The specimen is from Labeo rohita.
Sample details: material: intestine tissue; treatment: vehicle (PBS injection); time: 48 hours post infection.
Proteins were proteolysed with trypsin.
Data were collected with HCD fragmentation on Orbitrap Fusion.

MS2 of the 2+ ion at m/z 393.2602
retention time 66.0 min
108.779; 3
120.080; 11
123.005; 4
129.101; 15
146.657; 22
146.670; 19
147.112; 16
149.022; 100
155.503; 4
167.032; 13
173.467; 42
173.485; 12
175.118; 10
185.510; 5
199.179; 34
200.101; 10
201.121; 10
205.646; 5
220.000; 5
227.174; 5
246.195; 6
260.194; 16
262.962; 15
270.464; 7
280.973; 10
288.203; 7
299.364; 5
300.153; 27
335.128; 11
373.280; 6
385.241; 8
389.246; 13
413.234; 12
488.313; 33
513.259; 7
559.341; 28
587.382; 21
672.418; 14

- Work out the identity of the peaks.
  147.112 = y1 +K; 260.194 = y2 +L; 373.280 = y3 +I; 488.313 = y4 +D; 559.341 = y5 +A; 672.418 = y6 +L; 227.174 = b2 +LL; 413.234 = b4 +AD; 129.101 = y1-H2O; 199.179 = a2; 385.241 = a4; 300.153 = internal LAD

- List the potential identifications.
  LLADILK
Probability: 0.95

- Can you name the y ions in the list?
  y1, y2, y3, y4, y5 and y6.

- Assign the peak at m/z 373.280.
  The ion y3 gives the peak at m/z 373.280; it corresponds to the last 3 residues (ILK), charge 1+.